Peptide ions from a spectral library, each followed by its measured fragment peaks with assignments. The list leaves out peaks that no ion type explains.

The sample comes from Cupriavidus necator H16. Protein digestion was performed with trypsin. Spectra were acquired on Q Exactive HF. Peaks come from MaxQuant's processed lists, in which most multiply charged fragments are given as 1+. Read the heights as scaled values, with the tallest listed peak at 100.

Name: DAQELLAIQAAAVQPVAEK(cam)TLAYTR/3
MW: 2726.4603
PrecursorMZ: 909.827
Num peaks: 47
101.071 46 imm(Q)
143.082 6 int AA
143.118 6 int AV-CO
157.134 7 int LA-CO
159.077 14 a_2
171.113 5 int AV
172.108 3 int AQ-CO
175.119 6 y_1
185.129 8 int LA
187.072 17 b_2
197.129 9 int PV
200.103 20 int AQ
214.119 12 int AAA
215.140 5 int TL
228.134 9 int VQ
230.113 4 int QE-CO
242.151 16 int IQ
243.134 4 int EL
258.109 22 int QE
271.141 9 int QAA
276.167 6 y_2
300.158 5 int VAE
313.187 29 int AIQ
315.130 24 b_3
329.146 5 int AQE
342.177 16 int QAAA
371.192 11 int QEL
384.224 7 int AIQA
427.258 4 int ELLA
439.232 6 y_3
444.174 32 b_4
455.262 9 y_7 2+
510.269 5 y_4
529.259 4 a_5
557.255 16 b_5
623.346 4 y_5
670.341 10 b_6
723.377 3 b_7-H2O
724.391 7 y_6
741.373 11 b_7
1038.543 4 y_8
1109.592 10 y_9
1305.717 100 y_11
1416.746 6 y_12-NH3
1433.774 18 y_12
1532.828 8 y_13
1603.872 9 y_14
Probability correct: 85%
Other candidates: DAQELLAIQAAAVQPVAE(cam)KTLAYTR - 5%